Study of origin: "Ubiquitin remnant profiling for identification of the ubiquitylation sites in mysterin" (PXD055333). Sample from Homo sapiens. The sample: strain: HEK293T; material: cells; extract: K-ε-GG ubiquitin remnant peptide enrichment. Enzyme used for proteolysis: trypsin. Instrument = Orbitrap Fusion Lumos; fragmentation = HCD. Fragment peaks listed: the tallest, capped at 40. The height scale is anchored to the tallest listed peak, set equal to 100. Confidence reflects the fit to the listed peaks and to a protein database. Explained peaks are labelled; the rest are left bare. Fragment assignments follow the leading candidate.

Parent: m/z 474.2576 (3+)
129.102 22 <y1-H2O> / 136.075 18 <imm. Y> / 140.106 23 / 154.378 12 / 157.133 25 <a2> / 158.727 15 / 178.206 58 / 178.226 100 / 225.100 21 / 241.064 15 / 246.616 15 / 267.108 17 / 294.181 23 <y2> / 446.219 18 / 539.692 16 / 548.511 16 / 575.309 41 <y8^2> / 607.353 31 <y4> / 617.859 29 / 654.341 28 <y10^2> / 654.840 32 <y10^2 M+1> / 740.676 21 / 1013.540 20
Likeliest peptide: LASHEYLK(gg)AFK, 0.90
Modifications: a diglycine remnant of ubiquitin on K8; Molecular formula: C66H101N17O18; Precursor mass error: -0.1 ppm; Backbone bonds with an ion: 4 of 10; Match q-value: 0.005; Taxon: Homo sapiens; Order not shown by the fragments: A2-S3, H4-L7, K8-A9, F10-K11